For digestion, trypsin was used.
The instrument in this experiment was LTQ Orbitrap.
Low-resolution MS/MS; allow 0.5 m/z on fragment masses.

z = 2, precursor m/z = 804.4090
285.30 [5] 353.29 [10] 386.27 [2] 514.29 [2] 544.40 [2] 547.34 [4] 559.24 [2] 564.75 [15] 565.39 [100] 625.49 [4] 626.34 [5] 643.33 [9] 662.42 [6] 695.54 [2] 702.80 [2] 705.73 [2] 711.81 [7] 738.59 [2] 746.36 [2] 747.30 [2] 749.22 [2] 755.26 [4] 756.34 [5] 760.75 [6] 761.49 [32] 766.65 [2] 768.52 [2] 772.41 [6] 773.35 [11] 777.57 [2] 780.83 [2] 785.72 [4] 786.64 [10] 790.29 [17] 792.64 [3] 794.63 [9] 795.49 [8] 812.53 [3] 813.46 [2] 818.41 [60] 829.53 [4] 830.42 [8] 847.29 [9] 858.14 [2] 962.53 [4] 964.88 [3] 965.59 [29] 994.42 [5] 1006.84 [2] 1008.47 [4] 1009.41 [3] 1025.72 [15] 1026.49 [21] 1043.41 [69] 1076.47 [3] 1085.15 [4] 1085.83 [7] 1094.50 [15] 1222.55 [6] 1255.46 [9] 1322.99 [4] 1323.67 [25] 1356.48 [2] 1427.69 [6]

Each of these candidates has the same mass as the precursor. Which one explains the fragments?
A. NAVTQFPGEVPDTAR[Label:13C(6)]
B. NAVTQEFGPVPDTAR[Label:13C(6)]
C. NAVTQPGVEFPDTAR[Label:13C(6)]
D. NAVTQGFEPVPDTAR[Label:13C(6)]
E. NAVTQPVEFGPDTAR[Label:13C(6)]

Candidate B. For the b and y ions, the match counts are 16 for A, 22 for B, 16 for C, 18 for D and 16 for E.

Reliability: secure, 99%
Interpreted peaks: y3 (353.29), y5 (565.39), y7 (761.49), y8 (818.41), y9 (965.59), y10 (1094.50), y11 (1222.55), y12 (1323.67), y12++ (662.42), y13++ (711.81), b3 (285.30), b4 (386.27), b5 (514.29), b6 (643.33), b7 (790.29), b8 (847.29), b10 (1043.41), b12 (1255.46), b13 (1356.48), b14 (1427.69), y5-H2O (547.34), y10-H2O (1076.47), b6-NH3 (626.34), b7-H2O (772.41), b7-NH3 (773.35), b8-H2O (829.53), b8-NH3 (830.42), b10-NH3 (1026.49)